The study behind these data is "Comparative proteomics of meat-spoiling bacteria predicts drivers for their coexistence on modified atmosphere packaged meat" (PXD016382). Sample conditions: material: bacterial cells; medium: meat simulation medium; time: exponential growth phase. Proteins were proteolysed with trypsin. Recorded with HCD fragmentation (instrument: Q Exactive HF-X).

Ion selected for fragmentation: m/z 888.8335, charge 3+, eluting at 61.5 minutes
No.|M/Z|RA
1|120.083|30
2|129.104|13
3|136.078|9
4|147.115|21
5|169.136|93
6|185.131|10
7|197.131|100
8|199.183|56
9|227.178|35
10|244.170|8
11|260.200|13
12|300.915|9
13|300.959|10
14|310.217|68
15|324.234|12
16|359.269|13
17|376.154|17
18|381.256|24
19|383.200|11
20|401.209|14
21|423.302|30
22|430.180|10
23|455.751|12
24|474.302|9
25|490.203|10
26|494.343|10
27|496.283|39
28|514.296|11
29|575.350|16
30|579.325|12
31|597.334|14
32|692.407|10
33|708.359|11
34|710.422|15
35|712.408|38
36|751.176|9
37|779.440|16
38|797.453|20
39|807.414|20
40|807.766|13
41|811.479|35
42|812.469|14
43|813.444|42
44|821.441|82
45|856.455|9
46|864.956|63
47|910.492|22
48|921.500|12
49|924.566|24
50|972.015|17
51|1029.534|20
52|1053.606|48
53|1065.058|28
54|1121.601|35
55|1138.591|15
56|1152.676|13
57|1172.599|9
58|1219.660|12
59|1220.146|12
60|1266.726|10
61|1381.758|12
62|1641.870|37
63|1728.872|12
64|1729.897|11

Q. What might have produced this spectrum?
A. LLPVLADTLSPYDNVEIVHTDVLK
Probability: 99%

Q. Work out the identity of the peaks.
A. 197.131 (internal-PV) | 169.136 (internal-PV-CO) | 821.441 (y14^2+) | 310.217 (internal-LPV) | 864.956 (y15^2+) | 199.183 (a2) | 1053.606 (y9) | 813.444 (y22^3+) | 496.283 (internal-PVLAD) | 712.408 (y6) | 1641.870 (y14) | 811.479 (y7) | 1121.601 (y20^2+) | 227.178 (b2) | 423.302 (b4) | 1065.058 (y19^2+) | 924.566 (y8) | 381.256 (internal-PVLA) | 147.115 (y1) | 1029.534 (y18^2+) | 376.154 (internal-PYD) | 972.015 (y17^2+) | 575.350 (y5) | 597.334 (internal-PVLADT) | 401.209 (internal-LADT) | 359.269 (y3) | 129.104 (y1-H2O) | 1152.676 (y10) | 260.200 (y2) | 1219.660 (y22^2+) | 324.234 (b3) | 1381.758 (y12) | 921.500 (y16^2+) | 490.203 (internal-PYDN) | 1266.726 (y11) | 185.131 (internal-LA) | 474.302 (y4) | 136.078 (immonium Y)